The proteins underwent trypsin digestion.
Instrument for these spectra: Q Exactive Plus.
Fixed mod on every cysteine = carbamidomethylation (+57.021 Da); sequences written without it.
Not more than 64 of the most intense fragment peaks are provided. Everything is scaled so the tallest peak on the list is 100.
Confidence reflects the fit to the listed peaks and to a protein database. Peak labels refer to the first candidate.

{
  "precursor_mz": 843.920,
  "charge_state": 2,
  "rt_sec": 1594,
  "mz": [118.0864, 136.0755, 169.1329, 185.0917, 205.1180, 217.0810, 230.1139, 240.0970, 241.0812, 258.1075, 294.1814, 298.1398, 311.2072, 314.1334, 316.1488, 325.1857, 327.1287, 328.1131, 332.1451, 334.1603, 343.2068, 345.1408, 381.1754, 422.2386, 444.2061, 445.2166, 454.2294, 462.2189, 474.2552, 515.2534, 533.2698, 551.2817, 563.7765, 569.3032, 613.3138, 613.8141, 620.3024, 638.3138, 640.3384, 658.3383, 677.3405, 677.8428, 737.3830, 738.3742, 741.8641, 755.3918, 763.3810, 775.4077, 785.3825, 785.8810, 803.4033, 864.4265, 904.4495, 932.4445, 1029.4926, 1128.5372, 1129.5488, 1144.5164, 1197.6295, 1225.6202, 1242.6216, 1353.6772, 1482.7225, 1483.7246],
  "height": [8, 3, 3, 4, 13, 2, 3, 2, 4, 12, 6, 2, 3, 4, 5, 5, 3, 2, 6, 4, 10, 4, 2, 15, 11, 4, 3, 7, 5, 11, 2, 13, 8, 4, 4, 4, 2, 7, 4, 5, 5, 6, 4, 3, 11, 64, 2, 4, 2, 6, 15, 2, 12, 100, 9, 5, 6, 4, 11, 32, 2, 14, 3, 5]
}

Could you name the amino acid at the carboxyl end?
Valine, written V.

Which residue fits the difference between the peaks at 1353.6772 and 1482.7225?
A difference of 129.0453 is observed; it matches glutamate (E), residue mass 129.0426.

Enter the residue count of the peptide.
15 residues.

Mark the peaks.
y1 +V 118.0864 | y2 +S 205.1180 | y3 +E 334.1603 | y4 +Q 462.2189 | y6 +PV 658.3383 | y7 +P 755.3918 | b3 +VSR 343.2068 | b5 +PE 569.3032 | b6 +A 640.3384 | b7 +Y 803.4033 | b8 +E 932.4445 | b9 +P 1029.4926 | b9(2+) 515.2534 | b10(2+) +P 563.7765 | b11 +V 1225.6202 | b11(2+) 613.3138 | b12 +Q 1353.6772 | b12(2+) 677.3405 | b13 +E 1482.7225 | b13(2+) 741.8641 | b14(2+) +S 785.3825 | y3-H2O 316.1488 | y4-H2O 444.2061 | y7-H2O 737.3830 | a7 775.4077 | a8 904.4495 | a11 1197.6295 | int. ES 217.0810 | int. QE-CO 230.1139 | int. QE-H2O 240.0970 | int. QE 258.1075 | int. PPV 294.1814 | int. PEA 298.1398 | int. PVQ 325.1857 | int. QES-H2O 327.1287 | int. QES 345.1408 | int. PPVQ 422.2386 | int. PVQE 454.2294 | int. PPVQE 551.2817 | int. PPVQES 638.3138 | Imm-Y 136.0755 | b11(2+)+i 613.8141 | b12(2+)+i 677.8428 | b13+i 1483.7246

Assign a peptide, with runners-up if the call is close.
VSRPEAYEPPVQESV - 0.99

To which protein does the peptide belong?
Small ribosomal subunit protein eS1 (NEZAVI_LOCUS6918, A0A9P0H7P5), residues 248 to 262.

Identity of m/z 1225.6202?
m/z 1225.6202 is assigned as b11, that is, the first 11 residues (VSRPEAYEPPV), charge 1+.

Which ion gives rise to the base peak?
Peak m/z 932.4445 -> b8: the first 8 residues (VSRPEAYE), charge 1+.

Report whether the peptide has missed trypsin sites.
Count: 0.